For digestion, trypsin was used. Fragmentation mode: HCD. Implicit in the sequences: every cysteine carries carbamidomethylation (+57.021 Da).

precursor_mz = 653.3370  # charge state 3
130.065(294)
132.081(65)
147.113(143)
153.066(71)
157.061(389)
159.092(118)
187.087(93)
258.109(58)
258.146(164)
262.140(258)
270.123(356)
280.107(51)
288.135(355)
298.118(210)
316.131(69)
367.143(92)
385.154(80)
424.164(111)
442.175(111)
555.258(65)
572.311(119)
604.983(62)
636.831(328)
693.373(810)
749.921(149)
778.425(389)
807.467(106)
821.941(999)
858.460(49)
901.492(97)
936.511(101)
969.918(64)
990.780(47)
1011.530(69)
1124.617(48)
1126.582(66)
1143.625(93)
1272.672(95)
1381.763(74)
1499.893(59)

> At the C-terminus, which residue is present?
K, lysine.

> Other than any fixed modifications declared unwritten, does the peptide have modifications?
No.

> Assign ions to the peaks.
147.11: y1 +K
262.14: y2 +D
901.49: y8
1143.63: y10 +EL
572.31: y10(2+)
1272.67: y11 +E
636.83: y11(2+)
693.37: y12(2+) +L
749.92: y13(2+) +L
778.43: y14(2+) +G
821.94: y15(2+) +S
316.13: b2 +EW
1126.58: y10-NH3
298.12: b2-H2O
385.15: b3-H2O
442.18: b4-H2O
555.26: b5-H2O
288.14: a2
258.15: internal SGL
159.09: immonium W

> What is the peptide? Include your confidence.
EWSGLLEELARNGQIDK
Conf.: firm, 99%
Competing matches: n/a

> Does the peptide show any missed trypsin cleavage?
1, on the C-terminal side of R11.

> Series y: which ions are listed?
y1, y2, y8, y10, y11, y12, y13, y14 and y15.

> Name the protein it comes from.
ATP-dependent 6-phosphofructokinase, platelet type (PFKP, Q01813), residues 140 to 156.